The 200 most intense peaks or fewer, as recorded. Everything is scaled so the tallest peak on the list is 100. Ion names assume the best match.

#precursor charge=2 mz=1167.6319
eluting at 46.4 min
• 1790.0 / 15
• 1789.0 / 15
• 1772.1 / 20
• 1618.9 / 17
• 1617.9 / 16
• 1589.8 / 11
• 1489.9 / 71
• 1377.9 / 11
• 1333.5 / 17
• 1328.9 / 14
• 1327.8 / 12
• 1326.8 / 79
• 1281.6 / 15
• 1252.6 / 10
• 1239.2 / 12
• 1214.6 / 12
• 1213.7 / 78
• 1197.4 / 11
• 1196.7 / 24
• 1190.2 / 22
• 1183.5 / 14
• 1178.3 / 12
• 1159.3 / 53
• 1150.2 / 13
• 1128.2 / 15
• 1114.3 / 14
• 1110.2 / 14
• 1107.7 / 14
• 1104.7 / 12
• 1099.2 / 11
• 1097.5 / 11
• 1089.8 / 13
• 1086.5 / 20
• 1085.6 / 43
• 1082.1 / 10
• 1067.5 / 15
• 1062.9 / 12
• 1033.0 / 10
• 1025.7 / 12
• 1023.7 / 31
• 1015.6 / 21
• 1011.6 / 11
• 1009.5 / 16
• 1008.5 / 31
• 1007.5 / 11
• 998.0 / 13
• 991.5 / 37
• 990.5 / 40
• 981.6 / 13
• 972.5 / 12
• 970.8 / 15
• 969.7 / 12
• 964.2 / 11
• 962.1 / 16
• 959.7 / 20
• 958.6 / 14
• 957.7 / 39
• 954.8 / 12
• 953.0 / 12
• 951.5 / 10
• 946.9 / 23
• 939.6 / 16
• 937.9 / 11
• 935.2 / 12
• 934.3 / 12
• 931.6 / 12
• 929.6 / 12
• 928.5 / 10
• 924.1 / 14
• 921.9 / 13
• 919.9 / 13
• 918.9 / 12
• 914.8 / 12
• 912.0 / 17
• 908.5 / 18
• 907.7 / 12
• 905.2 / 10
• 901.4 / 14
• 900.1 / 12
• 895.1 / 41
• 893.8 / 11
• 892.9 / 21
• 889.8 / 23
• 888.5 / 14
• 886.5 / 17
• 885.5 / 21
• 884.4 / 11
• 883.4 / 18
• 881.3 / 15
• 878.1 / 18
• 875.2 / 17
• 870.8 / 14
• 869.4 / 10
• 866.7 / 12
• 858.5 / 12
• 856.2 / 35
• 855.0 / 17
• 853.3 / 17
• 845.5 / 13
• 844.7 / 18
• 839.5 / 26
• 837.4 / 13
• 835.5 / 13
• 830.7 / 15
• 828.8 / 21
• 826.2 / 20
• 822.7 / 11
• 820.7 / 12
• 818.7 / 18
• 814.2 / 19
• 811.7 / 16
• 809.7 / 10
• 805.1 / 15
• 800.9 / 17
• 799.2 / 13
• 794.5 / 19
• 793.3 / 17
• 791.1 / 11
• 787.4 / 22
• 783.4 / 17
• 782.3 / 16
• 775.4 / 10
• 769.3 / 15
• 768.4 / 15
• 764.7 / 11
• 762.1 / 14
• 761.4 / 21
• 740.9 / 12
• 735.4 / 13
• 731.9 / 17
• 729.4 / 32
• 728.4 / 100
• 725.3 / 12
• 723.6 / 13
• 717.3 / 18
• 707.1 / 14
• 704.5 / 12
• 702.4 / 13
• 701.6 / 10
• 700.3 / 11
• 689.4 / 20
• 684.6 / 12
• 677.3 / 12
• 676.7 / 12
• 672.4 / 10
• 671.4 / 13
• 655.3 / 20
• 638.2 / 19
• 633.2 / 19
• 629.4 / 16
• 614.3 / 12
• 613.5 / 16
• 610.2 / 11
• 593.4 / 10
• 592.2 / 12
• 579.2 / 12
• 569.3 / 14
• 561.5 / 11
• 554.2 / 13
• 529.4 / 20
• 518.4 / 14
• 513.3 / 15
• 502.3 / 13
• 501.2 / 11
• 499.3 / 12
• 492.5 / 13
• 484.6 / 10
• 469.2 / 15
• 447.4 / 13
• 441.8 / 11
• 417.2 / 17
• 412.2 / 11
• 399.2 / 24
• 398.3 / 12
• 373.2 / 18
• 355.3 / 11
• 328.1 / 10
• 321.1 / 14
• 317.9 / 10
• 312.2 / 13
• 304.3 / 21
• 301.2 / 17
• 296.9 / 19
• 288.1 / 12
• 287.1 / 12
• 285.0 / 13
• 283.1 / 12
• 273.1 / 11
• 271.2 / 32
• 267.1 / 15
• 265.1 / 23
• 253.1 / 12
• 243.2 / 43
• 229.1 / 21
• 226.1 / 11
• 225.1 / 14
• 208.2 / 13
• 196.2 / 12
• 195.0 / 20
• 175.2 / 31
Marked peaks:
| m/z | ion |
|---|---|
| 175.2 | y1 |
| 243.2 | a3 |
| 253.1 | b3-H2O |
| 271.2 | b3 |
| 287.1 | y2-NH3 |
| 304.3 | y2 |
| 399.2 | b4 |
| 417.2 | y3 |
| 518.4 | y4 |
| 529.4 | b5-NH3 |
| 700.3 | b7-NH3 |
| 717.3 | b7 |
| 728.4 | y6 |
| 729.4 | y6+i |
| 895.1 | y15(2+) |
| 939.6 | y8-H2O |
| 957.7 | y8 |
| 958.6 | y8+i |
| 990.5 | b9-H2O |
| 1008.5 | b9 |
| 1009.5 | b9+i |
| 1023.7 | y17-H2O(2+) |
| 1085.6 | y9 |
| 1086.5 | y9+i |
| 1213.7 | y10 |
| 1214.6 | y10+i |
| 1326.8 | y11 |
| 1327.8 | y11+i |
| 1489.9 | y12 |
| 1589.8 | b14-NH3 |
| 1617.9 | y13 |
| 1618.9 | y13+i |
| 1789.0 | y15 |
| 1790.0 | y15+i |
Suggested sequence: GVNQFGNKYIQQTKPLTLER
Conf.: very strong
Molecular formula: C104H168N30O31
Monoisotopic mass: 2333.2492 Da
Cleavages seen: 14 of 19
Residues the ladder does not order: G1-N3, G6-N7, T13-K14, P15-L16

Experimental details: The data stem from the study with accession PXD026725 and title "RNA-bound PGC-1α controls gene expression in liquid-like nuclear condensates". In terms of species, the sample is from Mus musculus. Proteolytic enzyme: trypsin. MS2 resolution: low (0.5 m/z tolerance).